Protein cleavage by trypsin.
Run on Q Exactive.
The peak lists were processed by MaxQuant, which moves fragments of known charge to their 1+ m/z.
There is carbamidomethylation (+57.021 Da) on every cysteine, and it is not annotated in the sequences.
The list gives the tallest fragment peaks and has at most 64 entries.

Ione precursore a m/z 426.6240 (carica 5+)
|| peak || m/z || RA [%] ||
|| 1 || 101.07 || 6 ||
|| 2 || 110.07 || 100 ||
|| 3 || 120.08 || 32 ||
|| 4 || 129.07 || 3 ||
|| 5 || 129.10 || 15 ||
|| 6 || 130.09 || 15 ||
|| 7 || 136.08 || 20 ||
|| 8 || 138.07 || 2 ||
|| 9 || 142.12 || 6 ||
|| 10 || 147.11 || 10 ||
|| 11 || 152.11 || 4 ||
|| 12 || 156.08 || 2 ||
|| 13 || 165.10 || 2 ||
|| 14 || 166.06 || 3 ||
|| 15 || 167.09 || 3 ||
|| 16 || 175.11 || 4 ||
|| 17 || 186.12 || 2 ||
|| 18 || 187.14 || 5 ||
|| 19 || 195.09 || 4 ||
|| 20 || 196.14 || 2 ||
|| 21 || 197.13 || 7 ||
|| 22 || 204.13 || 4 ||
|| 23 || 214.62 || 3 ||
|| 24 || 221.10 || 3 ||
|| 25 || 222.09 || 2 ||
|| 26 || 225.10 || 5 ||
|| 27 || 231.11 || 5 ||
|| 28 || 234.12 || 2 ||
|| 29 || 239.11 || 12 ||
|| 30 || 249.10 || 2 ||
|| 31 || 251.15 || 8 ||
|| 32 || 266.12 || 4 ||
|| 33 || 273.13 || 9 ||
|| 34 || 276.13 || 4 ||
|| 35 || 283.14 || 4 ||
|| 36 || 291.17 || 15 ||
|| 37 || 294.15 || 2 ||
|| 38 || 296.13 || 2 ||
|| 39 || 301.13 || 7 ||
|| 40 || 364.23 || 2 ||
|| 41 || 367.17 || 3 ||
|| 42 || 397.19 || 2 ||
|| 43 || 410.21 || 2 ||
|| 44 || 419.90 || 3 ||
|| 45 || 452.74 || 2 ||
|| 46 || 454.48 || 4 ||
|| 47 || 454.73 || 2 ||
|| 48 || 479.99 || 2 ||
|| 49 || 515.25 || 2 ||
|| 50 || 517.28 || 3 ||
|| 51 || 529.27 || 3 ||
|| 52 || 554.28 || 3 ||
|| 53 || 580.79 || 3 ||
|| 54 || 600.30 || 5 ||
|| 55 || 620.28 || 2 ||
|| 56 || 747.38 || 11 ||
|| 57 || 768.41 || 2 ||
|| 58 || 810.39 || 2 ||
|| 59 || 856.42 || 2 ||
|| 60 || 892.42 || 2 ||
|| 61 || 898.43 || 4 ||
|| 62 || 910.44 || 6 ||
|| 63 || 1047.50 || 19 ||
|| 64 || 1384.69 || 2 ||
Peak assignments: [(147.11, "y1"), (204.13, "y2"), (291.17, "y3"), (214.62, "y4^2+"), (529.27, "y5"), (600.30, "y6"), (747.38, "y7"), (910.44, "y8"), (1047.50, "y9"), (580.79, "y10^2+"), (856.42, "b7"), (129.10, "y1-H2O"), (130.09, "y1-NH3"), (186.12, "y2-H2O"), (410.21, "y4-H2O"), (892.42, "y8-H2O"), (515.25, "y9-H2O^2+"), (1384.69, "y12-NH3"), (197.13, "b2-H2O"), (187.14, "a2"), (221.10, "internal-TH-H2O"), (225.10, "internal-HS"), (239.11, "internal-TH"), (251.15, "internal-LH"), (266.12, "internal-HQ"), (273.13, "internal-HY-CO"), (276.13, "internal-QF"), (301.13, "internal-HY"), (364.23, "internal-LLH"), (367.17, "internal-THQ"), (517.28, "internal-QFQL"), (101.07, "imm(Q)"), (110.07, "imm(H)"), (120.08, "imm(F)"), (136.08, "imm(Y)")]
Candidate: LTTHQFQLLHYFATHSGK, 0.99
Modified residues: none | Molecular formula: C99H145N27O26 | Calculated mass: 2128.0854 Da | Error: -0.8 ppm | Explained intensity: 81% | Bonds covered: 11 of 17 | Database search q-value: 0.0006 | Observed mass: 2128.084 Da | Residues whose order the peaks leave open: L1-Q7